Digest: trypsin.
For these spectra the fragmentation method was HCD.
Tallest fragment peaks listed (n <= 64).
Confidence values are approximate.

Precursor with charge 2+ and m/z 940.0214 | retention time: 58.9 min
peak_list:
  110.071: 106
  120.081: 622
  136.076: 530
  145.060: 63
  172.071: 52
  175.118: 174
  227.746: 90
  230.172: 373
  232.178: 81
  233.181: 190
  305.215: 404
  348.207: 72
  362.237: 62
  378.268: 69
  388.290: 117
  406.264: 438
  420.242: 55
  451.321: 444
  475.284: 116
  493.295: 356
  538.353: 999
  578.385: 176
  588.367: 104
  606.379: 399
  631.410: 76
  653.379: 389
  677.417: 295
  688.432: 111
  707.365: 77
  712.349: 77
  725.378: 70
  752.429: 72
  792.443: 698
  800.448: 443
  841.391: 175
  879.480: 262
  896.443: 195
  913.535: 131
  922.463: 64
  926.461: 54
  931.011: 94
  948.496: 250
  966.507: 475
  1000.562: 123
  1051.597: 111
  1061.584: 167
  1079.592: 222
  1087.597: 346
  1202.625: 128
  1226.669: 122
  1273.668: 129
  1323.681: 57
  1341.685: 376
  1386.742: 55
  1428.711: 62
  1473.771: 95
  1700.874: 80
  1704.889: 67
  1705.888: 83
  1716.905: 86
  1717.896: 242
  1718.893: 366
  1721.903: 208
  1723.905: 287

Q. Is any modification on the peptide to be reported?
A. Yes, a TMTpro tag on the N-terminus and a TMTpro tag on K12.

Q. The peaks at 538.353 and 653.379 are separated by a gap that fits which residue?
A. Gap of 115.026 observed, consistent with residue mass 115.027 for aspartate (D).

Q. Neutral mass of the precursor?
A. Applying (m/z − 1.00728) × 2 yields 1878.028 Da.

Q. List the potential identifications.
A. [TMTpro]-TSLADSSIFDSK[TMTpro]
Posterior probability: 99%

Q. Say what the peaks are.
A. 538.35 [y2] | 792.44 [b5] | 120.08 [imm F] | 966.51 [b7] | 451.32 [y1] | 800.45 [y4] | 406.26 [b1] | 305.22 [tag ion] | 606.38 [b3] | 653.38 [y3] | 1341.69 [b10] | 493.30 [b2] | 1087.60 [y7] | 677.42 [b4] | 879.48 [b6] | 948.50 [b7-H2O] | 1079.59 [b8] | 578.39 [a3] | 1061.58 [b8-H2O] | 913.54 [y5] | 1273.67 [y9] | 1202.63 [y8] | 1000.56 [y6] | 1226.67 [b9] | 475.28 [b2-H2O] | 1051.60 [a8] | 588.37 [b3-H2O] | 1473.77 [y11] | 931.01 [prec-H2O 2+] | 378.27 [a1] | 1428.71 [b11] | 1323.68 [b10-H2O] | 1386.74 [y10]

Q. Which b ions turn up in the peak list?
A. b1, b2, b3, b4, b5, b6, b7, b8, b9, b10 and b11.